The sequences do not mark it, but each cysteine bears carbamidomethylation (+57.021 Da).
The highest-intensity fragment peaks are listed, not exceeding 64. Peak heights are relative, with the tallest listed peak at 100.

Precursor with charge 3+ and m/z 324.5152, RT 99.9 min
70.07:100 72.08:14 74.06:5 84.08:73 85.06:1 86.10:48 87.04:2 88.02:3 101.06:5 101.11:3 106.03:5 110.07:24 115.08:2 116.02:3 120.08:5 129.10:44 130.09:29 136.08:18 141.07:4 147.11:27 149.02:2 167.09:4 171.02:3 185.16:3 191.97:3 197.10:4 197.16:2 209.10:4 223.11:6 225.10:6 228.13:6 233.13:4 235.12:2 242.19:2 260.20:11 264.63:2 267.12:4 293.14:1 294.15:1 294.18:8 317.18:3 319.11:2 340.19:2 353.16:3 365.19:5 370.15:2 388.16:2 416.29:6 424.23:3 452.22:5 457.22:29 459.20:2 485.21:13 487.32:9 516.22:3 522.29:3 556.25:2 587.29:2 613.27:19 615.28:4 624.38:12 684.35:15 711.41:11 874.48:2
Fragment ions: y1 147.11; y1^2+ 74.06; y2 260.20; y4 416.29; y5 487.32; y6 624.38; y7 711.41; y8 874.48; b4 485.21; b5 556.25; b6 613.27; y1-18 129.10; y1-17 130.09; y2-18 242.19; a2 233.13; a4 457.22; int. SH-28 197.10; int. HA 209.10; int. SH 225.10; int. AGV 228.13; int. SHAG 353.16; int. HAGV 365.19; int. YSH-18 370.15; int. YSH 388.16; int. YSHA 459.20; Imm-P 70.07; Imm-V 72.08; Imm-K-17 84.08; Imm-L/I 86.10; Imm-K 101.11; Imm-H 110.07; Imm-Y 136.08
Possible peptides:
1. PYSHAGVLK (99%)
Mods: none
Chemical formula: C45H70N12O12
Calculated monoisotopic mass: 970.5236 Da
Mass error: +0.2 ppm
Matched intensity: 83%
Order not shown by the fragments: none

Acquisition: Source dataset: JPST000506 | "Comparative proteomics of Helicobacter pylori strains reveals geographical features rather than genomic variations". Experimental condition: organism: Helicobacter pylori. Digestion was done with trypsin.